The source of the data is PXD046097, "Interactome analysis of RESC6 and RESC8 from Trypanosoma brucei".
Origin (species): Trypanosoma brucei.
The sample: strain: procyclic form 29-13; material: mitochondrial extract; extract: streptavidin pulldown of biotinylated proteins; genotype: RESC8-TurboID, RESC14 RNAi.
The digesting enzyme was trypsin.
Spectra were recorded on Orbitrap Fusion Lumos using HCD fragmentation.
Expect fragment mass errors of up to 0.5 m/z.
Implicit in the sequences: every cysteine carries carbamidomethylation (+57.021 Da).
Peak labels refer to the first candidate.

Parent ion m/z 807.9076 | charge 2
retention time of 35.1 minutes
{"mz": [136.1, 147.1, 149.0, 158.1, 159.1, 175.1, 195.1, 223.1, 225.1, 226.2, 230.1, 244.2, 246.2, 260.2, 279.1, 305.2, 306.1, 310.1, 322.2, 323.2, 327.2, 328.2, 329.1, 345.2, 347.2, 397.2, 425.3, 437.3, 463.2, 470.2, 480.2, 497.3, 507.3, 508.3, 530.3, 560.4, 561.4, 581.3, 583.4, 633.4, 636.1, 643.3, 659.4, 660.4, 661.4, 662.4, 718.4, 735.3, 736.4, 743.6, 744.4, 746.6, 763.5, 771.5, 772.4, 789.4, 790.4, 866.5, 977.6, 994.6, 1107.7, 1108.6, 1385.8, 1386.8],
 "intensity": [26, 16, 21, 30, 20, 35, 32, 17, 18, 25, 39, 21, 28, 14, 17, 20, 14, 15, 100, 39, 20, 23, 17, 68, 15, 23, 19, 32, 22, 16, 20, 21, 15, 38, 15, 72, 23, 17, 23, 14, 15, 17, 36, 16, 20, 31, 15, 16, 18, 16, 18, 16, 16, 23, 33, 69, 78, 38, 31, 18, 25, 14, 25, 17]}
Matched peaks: 147.1: y1 +K, 260.2: y2 +L, 397.2: y3 +H, 662.4: y5 +HQ, 866.5: y7 +GF, 994.6: y8 +Q, 1107.7: y9 +I, 636.1: y10²⁺ +Y, 1385.8: y11 +D, 230.1: b2 +TQ, 345.2: b3 +D, 508.3: b4 +Y, 507.3: y4-H2O, 977.6: y8-NH3, 327.2: b3-H2O, 328.2: b3-NH3, 789.4: b7-NH3, 480.2: a4, 136.1: Imm-Y, 1108.6: y9 isotope, 1386.8: y11 isotope
Proposed sequence: TQDYIQGFHQHLK
Match probability: 99%
Precursor mass error: +3.5 ppm; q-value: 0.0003; Source protein: Uncharacterized protein (Tb09.211.1900, Q38DW4); Precursor neutral mass: 1613.801 Da